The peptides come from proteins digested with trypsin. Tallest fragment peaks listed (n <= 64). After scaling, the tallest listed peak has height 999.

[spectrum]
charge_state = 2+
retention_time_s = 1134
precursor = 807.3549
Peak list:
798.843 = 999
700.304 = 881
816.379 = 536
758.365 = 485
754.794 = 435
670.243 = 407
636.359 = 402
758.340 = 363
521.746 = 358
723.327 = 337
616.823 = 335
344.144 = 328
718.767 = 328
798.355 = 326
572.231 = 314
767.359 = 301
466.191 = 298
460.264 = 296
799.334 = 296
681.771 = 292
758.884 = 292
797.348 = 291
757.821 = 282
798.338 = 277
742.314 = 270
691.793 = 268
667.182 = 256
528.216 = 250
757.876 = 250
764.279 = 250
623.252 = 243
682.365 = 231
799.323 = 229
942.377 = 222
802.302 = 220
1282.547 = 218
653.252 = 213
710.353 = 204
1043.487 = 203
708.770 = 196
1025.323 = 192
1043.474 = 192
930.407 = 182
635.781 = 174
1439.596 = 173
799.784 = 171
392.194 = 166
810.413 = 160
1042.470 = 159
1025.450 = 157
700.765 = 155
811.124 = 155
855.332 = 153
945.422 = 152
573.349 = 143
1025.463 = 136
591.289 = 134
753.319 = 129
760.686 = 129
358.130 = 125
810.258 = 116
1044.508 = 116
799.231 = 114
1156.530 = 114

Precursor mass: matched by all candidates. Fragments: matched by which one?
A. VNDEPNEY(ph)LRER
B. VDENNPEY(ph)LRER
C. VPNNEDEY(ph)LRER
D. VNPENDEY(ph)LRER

Best fit: B
Matched b and y fragment ions: 8 for A, 14 for B, 7 for C and 7 for D.

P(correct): 99%
Annotation: parent-NH3++ = 798.843, y10++ = 700.304, y5 = 816.379, parent-H3PO4++ = 758.365, y7++ = 521.746, b3 = 344.144, y5-H2O = 798.355, b5 = 572.231, y3 = 460.264, y5-NH3 = 799.334, y11++ = 757.821, b7 = 798.338, y10-NH3++ = 691.793, y7 isotope = 1043.474, y9++ = 635.781, b11 = 1439.596, y7 = 1042.470, y7-NH3 = 1025.450, y6 = 945.422, y4 = 573.349, y8 = 1156.530